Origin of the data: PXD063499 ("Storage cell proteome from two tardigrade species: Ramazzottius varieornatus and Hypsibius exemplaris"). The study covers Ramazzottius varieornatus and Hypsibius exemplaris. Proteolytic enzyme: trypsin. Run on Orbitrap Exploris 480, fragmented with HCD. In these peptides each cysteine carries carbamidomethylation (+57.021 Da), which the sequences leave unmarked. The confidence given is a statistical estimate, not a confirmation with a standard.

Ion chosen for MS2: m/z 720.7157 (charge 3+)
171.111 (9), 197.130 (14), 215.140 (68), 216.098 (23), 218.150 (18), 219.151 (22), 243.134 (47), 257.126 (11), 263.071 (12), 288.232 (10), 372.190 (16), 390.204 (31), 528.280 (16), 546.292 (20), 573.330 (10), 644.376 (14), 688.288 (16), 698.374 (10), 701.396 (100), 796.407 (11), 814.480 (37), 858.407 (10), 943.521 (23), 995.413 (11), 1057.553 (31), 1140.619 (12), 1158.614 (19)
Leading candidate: EIFVGISQQTNELGAQQVAK
Confidence: 0.99
Competing matches: none
Formula: C94H154N26O32; Mass error: +1.4 ppm; Explained intensity: 78%; Backbone bonds with an ion: 11 of 19; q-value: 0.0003; Taxon: Ramazzottius varieornatus; Order not shown by the fragments: E1-I2, V4-G5, I6-Q9, Q16-V18, A19-K20
Explained peaks: 701.396 is y(7), 215.140 is a(2), 243.134 is b(2), 814.480 is y(8), 1057.553 is y(10), 390.204 is b(3), 943.521 is y(9), 216.098 is internal-SQ, 546.292 is b(5), 1158.614 is y(11), 218.150 is y(2), 372.190 is b(3)-H2O, 528.280 is b(5)-H2O, 644.376 is y(6), 257.126 is internal-QQ, 573.330 is y(5)